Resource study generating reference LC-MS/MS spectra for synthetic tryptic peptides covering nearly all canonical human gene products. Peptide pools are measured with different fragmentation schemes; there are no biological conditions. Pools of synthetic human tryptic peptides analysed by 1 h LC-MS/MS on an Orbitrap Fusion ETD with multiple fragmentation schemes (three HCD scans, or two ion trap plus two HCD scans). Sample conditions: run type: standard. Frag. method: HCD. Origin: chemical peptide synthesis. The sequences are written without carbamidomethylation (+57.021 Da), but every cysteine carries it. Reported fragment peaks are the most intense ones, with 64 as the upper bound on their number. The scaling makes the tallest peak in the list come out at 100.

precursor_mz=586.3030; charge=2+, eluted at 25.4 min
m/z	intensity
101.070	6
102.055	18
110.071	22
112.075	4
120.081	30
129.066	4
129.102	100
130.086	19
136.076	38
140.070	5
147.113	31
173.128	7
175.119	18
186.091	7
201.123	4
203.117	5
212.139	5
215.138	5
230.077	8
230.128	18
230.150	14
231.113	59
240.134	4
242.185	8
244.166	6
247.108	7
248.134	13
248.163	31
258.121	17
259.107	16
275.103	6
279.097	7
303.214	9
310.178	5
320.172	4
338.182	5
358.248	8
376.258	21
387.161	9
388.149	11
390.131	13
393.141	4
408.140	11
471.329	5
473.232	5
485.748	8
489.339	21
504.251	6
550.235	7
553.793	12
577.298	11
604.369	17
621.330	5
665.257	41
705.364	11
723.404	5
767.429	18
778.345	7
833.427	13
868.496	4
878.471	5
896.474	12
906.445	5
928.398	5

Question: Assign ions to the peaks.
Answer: 147.11 y_1, 248.16 y_2, 376.26 y_3, 489.34 y_4, 604.37 y_5, 767.43 y_6, 896.47 y_7, 129.10 y_1-H2O, 130.09 y_1-NH3, 230.15 y_2-H2O, 358.25 y_3-H2O, 471.33 y_4-H2O, 878.47 y_7-H2O, 258.12 b_2-H2O, 259.11 b_2-NH3, 387.16 b_3-H2O, 388.15 b_3-NH3, 550.24 b_4-H2O, 665.26 b_5-H2O, 778.35 b_6-H2O, 906.45 b_7-H2O, 504.25 b_8-H2O(2+), 101.07 a_1, 577.30 p-H2O(2+), 242.19 internal IK, 279.10 internal YD, 390.13 internal EYD-H2O, 408.14 internal EYD, 102.06 E immonium, 120.08 F immonium, 136.08 Y immonium

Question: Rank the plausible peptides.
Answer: QFEYDIKTK (prob. 99%)

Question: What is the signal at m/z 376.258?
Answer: The signal at m/z 376.258 is annotated y_3: the last 3 residues (KTK), charge 1+.

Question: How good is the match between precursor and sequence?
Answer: The calculated m/z comes out at 586.3033, for an error of -0.5 ppm.